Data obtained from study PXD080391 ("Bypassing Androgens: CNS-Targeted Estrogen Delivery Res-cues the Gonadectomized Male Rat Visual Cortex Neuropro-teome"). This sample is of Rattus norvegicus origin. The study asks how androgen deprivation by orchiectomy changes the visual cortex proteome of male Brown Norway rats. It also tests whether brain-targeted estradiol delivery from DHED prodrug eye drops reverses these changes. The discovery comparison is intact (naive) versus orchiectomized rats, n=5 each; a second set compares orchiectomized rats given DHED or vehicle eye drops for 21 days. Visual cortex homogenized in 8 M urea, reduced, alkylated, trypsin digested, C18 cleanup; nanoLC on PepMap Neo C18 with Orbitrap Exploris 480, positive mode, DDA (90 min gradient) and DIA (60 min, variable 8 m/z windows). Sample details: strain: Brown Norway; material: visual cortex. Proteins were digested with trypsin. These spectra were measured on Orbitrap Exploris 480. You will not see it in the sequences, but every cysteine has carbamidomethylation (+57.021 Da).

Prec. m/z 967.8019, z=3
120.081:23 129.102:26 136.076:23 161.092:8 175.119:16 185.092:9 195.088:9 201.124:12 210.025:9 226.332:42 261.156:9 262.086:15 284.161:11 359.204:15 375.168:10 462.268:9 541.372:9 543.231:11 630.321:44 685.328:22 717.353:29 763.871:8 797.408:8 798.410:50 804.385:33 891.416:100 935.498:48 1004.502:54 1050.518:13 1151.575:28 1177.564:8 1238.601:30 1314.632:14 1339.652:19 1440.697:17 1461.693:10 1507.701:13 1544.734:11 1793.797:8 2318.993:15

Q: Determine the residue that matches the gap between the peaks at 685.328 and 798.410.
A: The step is 113.082; leucine or isoleucine (L/I) has residue mass 113.084 and matches it.

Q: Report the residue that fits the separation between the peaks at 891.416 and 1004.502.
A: Here the gap is 113.086, a match for leucine or isoleucine (L/I) with its residue mass of 113.084.

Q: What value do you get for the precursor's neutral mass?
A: 2900.384 Da, from (m/z − 1.00728) × 3.

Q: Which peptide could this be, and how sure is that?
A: TSPGRADLPGSSSTFTTSFISSSPSSPSR
Estimated confidence: 99%
Other possibilities: none found

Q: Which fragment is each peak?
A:
891.416: y9
1004.502: y10
798.410: b8
630.321: y6
804.385: y8
1238.601: y12
717.353: y7
1151.575: y11
120.081: imm. F
685.328: b7
1339.652: y13
1440.697: y14
175.119: y1
359.204: y3
1314.632: b14
201.124: int(IS)
1544.734: b16-18
1461.693: b15
185.092: int(SP)
161.092: a2

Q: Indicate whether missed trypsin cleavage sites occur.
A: The chain stayed uncut after R5, which makes 1.

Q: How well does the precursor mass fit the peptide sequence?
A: The mass error is +1.7 ppm, as the calculated m/z is 967.8002.

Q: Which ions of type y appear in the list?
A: y1, y3, y6, y7, y8, y9, y10, y11, y12, y13 and y14.

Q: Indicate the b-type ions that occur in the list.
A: b7, b8, b14 and b15.